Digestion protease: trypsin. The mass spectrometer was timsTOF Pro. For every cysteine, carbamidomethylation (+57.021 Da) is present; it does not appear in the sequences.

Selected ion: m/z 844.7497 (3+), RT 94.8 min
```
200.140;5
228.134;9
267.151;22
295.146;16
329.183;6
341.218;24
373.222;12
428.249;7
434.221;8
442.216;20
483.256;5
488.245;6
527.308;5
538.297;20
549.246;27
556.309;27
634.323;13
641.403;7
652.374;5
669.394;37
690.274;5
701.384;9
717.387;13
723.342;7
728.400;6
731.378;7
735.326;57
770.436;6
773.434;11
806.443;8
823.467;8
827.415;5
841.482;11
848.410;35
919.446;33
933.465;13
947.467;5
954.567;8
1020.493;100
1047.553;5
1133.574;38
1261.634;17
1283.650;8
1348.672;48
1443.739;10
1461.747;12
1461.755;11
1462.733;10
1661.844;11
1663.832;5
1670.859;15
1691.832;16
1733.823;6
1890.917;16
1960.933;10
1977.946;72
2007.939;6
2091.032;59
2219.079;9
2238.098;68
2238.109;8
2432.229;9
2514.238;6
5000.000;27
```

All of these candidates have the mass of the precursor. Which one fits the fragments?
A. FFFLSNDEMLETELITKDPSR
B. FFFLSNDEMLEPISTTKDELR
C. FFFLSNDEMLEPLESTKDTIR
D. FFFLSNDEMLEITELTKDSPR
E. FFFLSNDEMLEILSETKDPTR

Answer: E (FFFLSNDEMLEILSETKDPTR). Match counts for b and y ions: 8 for A, 8 for B, 8 for C, 8 for D and 12 for E.

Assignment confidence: 99%
Marked peaks: 373.22 (y3), 488.25 (y4), 717.39 (y6), 933.47 (y8), 701.38 (y12++), 1661.84 (y14), 1890.92 (y16), 1977.95 (y17), 2091.03 (y18), 2238.10 (y19), 295.15 (b2), 442.22 (b3), 1960.93 (y17-NH3), 267.15 (a2)